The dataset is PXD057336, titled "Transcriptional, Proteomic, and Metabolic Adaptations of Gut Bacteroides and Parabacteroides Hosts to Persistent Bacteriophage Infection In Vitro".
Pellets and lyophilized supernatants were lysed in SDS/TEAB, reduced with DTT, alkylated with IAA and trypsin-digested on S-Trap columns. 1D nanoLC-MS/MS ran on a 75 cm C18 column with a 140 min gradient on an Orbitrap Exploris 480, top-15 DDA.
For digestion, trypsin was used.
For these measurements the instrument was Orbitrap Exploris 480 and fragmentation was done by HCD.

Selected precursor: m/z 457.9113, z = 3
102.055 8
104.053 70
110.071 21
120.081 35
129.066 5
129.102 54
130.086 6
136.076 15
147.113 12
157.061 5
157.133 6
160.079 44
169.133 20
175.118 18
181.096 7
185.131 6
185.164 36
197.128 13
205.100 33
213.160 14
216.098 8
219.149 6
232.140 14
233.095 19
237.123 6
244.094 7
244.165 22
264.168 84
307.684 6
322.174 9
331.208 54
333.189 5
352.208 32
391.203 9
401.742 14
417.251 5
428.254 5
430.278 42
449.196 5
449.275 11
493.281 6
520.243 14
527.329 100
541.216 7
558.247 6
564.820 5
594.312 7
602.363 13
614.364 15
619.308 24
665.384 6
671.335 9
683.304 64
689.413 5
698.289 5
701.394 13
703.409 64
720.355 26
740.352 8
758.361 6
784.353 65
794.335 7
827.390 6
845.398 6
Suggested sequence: NEKEGLSSPVVGR (0.99)
Mods: none
Calculated mass: 1370.7154 Da
Precursor mass error: -2.4 ppm
Bonds covered: 9 of 12
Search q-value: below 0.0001
Assigned peaks: Imm-E at 102.055, y1 at 175.118, a2 at 216.098, y2 at 232.140, b2 at 244.094, y5++ at 264.168, y6++ at 307.684, y3 at 331.208, y4 at 430.278, y5 at 527.329, b5 at 558.247, y11++ at 564.820, y6 at 614.364, b6 at 671.335, y7 at 701.394, b7-H2O at 740.352, b7 at 758.361, b8-H2O at 827.390, b8 at 845.398
Likely interfering peptide: MTYEM[Oxidation]PK, 2+, precursor 458.20. Ions: y1 at 147.113, b2 at 233.095, y2 at 244.165, y3 at 391.203, y4 at 520.243, y5 at 683.304, y6 at 784.353